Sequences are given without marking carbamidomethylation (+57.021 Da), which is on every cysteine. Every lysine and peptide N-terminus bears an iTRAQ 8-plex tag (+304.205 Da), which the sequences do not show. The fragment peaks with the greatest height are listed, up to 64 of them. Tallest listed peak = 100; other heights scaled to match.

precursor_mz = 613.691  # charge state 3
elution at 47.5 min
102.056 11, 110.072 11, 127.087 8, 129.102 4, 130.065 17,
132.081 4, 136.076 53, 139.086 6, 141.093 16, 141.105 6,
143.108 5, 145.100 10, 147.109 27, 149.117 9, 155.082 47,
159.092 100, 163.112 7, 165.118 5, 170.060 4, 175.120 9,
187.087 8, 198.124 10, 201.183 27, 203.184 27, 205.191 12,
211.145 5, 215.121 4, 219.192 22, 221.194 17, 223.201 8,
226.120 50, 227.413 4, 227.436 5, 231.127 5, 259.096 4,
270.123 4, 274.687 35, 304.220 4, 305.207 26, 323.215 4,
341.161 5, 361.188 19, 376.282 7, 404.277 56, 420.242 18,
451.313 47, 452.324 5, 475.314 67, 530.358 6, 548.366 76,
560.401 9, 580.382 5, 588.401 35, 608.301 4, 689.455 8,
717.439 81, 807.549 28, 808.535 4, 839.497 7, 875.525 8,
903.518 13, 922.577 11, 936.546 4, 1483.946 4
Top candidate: VAIEWPGAYPK
Confidence: 99%
Competing matches: nothing close
Modifications: only the fixed ones; Calculated mass: 1838.0552 Da; Matched intensity: 60%; Bonds covered: 8 of 10; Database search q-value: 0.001; From protein: Engulfment and cell motility 1 (ELMO1, A0A452FGG1); Protein's organism: Capra hircus; Order taken from the database: G7-Y9
What each peak is:
m/z 451.313: y1
m/z 548.366: y2
m/z 274.687: y2^2
m/z 839.497: y5
m/z 420.242: y5^2
m/z 936.546: y6
m/z 404.277: b1
m/z 475.314: b2
m/z 588.401: b3
m/z 717.439: b4
m/z 903.518: b5
m/z 530.358: y2-18
m/z 376.282: a1
m/z 560.401: a3
m/z 875.525: a5
m/z 127.087: int. PG-28
m/z 155.082: int. PG
m/z 341.161: int. WPG
m/z 102.056: E immonium
m/z 136.076: Y immonium
m/z 159.092: W immonium

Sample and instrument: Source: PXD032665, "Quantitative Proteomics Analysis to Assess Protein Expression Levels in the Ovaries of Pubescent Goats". Sample from Capra hircus. Sample details: strain: Anhui white goat; material: ovary; itraq mix: prepubertal and pubertal ovaries. Proteins were digested with trypsin. Measured on Q Exactive HF.